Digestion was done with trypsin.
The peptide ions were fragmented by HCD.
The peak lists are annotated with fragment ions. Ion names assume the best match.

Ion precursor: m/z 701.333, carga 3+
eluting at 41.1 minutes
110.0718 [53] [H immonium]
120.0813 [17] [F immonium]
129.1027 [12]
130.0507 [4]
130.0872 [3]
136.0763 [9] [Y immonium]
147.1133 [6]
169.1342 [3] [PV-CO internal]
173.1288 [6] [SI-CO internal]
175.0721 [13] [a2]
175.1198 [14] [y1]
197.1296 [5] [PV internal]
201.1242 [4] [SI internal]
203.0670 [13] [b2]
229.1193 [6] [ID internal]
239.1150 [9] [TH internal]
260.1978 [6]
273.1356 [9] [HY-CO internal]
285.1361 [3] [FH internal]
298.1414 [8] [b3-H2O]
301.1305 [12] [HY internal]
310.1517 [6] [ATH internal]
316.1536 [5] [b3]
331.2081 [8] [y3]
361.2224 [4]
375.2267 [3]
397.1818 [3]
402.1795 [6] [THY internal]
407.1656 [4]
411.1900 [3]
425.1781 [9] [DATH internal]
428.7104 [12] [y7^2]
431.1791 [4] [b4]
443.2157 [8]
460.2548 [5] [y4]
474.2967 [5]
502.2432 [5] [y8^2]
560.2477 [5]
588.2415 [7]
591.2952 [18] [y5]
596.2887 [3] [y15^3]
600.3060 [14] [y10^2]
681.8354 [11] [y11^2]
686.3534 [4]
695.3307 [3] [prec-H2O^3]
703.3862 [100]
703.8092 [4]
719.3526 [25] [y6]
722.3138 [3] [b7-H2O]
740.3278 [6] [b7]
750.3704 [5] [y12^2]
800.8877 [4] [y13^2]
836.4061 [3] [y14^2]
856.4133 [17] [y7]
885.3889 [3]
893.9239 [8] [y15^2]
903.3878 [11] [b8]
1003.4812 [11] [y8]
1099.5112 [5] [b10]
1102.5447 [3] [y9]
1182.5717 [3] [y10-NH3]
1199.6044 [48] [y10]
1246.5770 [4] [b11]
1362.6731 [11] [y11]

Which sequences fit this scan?
DSIDATHYPVFHQMEGVR (high)